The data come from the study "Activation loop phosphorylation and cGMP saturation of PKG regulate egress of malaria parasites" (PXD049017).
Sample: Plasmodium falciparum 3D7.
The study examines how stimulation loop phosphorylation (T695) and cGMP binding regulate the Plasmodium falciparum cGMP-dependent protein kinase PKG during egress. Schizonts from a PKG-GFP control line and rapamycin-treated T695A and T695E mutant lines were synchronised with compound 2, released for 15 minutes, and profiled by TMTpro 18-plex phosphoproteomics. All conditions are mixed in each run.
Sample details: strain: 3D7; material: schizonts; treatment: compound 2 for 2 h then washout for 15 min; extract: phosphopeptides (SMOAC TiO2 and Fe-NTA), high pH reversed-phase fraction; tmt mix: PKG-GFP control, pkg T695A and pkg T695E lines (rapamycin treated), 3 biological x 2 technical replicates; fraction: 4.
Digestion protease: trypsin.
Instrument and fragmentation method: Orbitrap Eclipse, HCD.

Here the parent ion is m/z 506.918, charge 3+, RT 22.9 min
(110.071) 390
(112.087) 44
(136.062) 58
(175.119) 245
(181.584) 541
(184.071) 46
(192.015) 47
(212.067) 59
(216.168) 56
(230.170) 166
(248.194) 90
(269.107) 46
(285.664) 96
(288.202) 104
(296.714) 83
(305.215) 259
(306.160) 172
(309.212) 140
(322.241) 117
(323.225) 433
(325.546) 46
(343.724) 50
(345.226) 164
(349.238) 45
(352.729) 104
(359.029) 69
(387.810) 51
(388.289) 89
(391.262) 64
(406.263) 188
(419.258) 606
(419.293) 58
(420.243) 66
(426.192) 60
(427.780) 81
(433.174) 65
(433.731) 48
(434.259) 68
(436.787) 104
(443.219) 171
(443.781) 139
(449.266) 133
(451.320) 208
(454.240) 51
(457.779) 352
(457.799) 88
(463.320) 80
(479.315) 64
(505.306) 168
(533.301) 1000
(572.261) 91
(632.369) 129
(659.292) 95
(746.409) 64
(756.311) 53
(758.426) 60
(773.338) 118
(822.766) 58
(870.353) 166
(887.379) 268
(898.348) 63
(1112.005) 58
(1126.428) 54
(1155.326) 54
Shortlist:
- (tmtpro)-NNVNNSEHMR	almost certain, 99%
Monoisotopic mass: 1517.7330 Da
Backbone bonds with an ion: 9 of 9
From protein: Uncharacterized protein MAL13P1.336 (MAL13P1.336, Q8ID39)
Residues: 326-335
Taxon: Plasmodium falciparum
Precursor neutral mass: 1517.732 Da
Assigned peaks:
(110.071) 390 "Imm-H"
(112.087) 44 "Imm-R-17"
(136.062) 58 "n/a"
(175.119) 245 "y1"
(181.584) 541 "n/a"
(184.071) 46 "n/a"
(192.015) 47 "n/a"
(212.067) 59 "n/a"
(216.168) 56 "n/a"
(230.170) 166 "n/a"
(248.194) 90 "n/a"
(269.107) 46 "internal HM"
(285.664) 96 "n/a"
(288.202) 104 "n/a"
(296.714) 83 "n/a"
(305.215) 259 "cleaved tag"
(306.160) 172 "y2"
(309.212) 140 "n/a"
(322.241) 117 "n/a"
(323.225) 433 "n/a"
(325.546) 46 "n/a"
(343.724) 50 "n/a"
(345.226) 164 "n/a"
(349.238) 45 "n/a"
(352.729) 104 "n/a"
(359.029) 69 "n/a"
(387.810) 51 "n/a"
(388.289) 89 "n/a"
(391.262) 64 "a1"
(406.263) 188 "n/a"
(419.258) 606 "b1"
(419.293) 58 "n/a"
(420.243) 66 "n/a"
(426.192) 60 "y3-17"
(427.780) 81 "n/a"
(433.174) 65 "n/a"
(433.731) 48 "n/a"
(434.259) 68 "n/a"
(436.787) 104 "n/a"
(443.219) 171 "y3"
(443.781) 139 "n/a"
(449.266) 133 "n/a"
(451.320) 208 "n/a"
(454.240) 51 "n/a"
(457.779) 352 "n/a"
(457.799) 88 "n/a"
(463.320) 80 "n/a"
(479.315) 64 "n/a"
(505.306) 168 "a2"
(533.301) 1000 "b2"
(572.261) 91 "y4"
(632.369) 129 "b3"
(659.292) 95 "y5"
(746.409) 64 "b4"
(756.311) 53 "y6-17"
(758.426) 60 "n/a"
(773.338) 118 "y6"
(822.766) 58 "n/a"
(870.353) 166 "y7-17"
(887.379) 268 "y7"
(898.348) 63 "n/a"
(1112.005) 58 "n/a"
(1126.428) 54 "n/a"
(1155.326) 54 "n/a"